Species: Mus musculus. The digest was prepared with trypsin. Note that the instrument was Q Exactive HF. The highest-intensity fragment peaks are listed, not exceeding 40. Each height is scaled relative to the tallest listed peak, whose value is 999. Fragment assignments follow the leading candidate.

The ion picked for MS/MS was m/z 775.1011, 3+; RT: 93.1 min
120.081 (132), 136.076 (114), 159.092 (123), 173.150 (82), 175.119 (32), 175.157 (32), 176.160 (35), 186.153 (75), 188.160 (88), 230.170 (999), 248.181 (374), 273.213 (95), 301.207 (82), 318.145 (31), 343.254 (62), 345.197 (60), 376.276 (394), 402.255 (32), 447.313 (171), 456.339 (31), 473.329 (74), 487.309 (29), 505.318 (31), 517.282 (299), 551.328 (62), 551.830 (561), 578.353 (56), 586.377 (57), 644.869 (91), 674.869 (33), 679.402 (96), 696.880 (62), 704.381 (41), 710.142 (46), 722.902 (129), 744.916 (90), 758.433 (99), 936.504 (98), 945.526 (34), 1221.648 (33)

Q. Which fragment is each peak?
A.
- y1, 376.276
- y2, 447.313
- y3, 578.353
- y4, 679.402
- y6, 936.504
- y8, 1221.648
- b1, 301.207
- b2, 402.255
- b3, 517.282
- b6++, 551.830
- b7++, 644.869
- b9++, 758.433
- a1, 273.213
- internal-DLK(+229.16), 586.377
- imm. W, 159.092
- intact tag, 230.170

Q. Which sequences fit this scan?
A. (+229.16)-ATDLK(+229.16)DWVQETMAK(+229.16)
Reliability: very high, 99%
Other contenders: none close

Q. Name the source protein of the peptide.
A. Haptoglobin (Hp, Q61646), residues 333 to 346.

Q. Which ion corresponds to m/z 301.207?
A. The m/z 301.207 peak is b1, meaning the first residue (A), charge 1+.